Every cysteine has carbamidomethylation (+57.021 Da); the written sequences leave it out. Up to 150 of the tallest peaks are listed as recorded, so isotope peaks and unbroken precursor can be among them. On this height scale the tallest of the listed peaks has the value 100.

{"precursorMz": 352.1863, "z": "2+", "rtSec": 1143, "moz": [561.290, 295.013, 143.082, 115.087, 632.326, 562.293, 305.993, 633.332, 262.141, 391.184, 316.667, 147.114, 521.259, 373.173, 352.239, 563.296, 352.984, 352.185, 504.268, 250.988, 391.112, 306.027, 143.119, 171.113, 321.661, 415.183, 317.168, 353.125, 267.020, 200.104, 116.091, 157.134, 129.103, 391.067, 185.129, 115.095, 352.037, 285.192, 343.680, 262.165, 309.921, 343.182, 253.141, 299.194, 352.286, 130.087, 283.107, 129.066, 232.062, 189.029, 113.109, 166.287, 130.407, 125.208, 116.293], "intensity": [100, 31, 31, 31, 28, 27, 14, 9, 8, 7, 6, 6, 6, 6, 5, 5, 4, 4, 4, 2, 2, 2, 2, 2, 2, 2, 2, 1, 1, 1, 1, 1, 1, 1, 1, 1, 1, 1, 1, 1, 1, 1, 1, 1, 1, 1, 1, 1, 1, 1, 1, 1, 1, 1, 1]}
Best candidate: AAGLEDK - 0.99
Mods: none
Calculated mass: 702.3548 Da
Mass error: +4.6 ppm
Share of listed intensity explained: 76%
Protein: U6 snRNA (guanine-N(2))-methyltransferase THUMPD2 (THUMPD2, Q9BTF0)
Residues: 344-350
Measured neutral mass: 702.358 Da
Peak assignments: a2 115.087, a2 iso1 116.091, internal-AG 129.066, y1-18 129.103, y1-17 130.087, b2 143.082, internal-GL-28 143.119, y1 147.114, internal-GL 171.113, b3 200.104, y2 262.141, y6^2 316.667, y6^2 iso1 317.168, precursor-18^2 343.182, precursor^2 352.185, y3-18 373.173, y3 391.184, internal-GLED 415.183, y4 504.268, y5 561.290, y5 iso1 562.293, y5 iso2 563.296, y6 632.326, y6 iso1 633.332

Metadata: Taxonomy: Homo sapiens. Protein digestion was performed with trypsin. Tandem mass spectra were obtained by HCD.